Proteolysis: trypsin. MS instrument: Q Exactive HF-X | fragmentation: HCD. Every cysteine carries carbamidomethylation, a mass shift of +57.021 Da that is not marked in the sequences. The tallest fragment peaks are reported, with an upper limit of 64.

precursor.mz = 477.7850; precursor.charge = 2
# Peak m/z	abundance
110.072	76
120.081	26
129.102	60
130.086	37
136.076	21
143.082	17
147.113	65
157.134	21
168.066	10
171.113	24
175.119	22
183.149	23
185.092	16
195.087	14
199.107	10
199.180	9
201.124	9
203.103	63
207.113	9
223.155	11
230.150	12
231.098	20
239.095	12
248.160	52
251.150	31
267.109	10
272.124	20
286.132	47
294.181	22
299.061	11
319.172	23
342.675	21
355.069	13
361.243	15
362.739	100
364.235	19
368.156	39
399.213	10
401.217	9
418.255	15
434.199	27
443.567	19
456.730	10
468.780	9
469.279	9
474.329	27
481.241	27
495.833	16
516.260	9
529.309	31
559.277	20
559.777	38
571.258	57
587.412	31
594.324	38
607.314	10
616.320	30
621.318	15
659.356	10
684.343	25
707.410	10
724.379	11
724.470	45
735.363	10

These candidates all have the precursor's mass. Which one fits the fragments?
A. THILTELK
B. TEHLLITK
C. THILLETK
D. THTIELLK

Candidate B. Match counts for b and y ions: 1 for A, 12 for B, 3 for C and 1 for D.

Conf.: 0.99
Fragment assignments: 110.072 (H immonium), 129.102 (y1-H2O), 130.086 (y1-NH3), 147.113 (y1), 203.103 (a2), 223.155 (int. HL-CO), 230.150 (y2-H2O), 231.098 (b2), 248.160 (y2), 251.150 (int. HL), 267.109 (int. EH), 361.243 (y3), 362.739 (y6++), 364.235 (int. HLL), 368.156 (b3), 418.255 (y7-H2O++), 468.780 (precursor-H2O++), 469.279 (precursor-H2O++ 13C), 474.329 (y4), 481.241 (b4), 587.412 (y5), 594.324 (b5), 707.410 (b6), 724.470 (y6)